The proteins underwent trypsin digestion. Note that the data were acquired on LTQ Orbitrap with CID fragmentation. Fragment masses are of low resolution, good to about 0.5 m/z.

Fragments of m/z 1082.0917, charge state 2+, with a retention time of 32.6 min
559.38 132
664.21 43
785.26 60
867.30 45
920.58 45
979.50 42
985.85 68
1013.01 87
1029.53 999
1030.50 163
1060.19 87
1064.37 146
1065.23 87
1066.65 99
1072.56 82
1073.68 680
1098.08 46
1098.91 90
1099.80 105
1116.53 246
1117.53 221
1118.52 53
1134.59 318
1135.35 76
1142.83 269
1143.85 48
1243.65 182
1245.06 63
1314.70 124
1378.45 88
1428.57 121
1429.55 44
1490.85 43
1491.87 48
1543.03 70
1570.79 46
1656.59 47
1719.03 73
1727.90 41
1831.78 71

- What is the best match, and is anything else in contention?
  TSTFALNNATLPFIINLANK (near certain)

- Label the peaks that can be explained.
  y5	559.38
y7	785.26
b9	920.58
y9	1029.53
y9 isotope	1030.50
b11-H2O	1116.53
b11	1134.59
y10	1142.83
y10 isotope	1143.85
y11	1243.65
y12	1314.70
b13	1378.45
y13	1428.57
y13 isotope	1429.55
b14	1491.87
y14	1543.03
b16	1719.03
b17	1831.78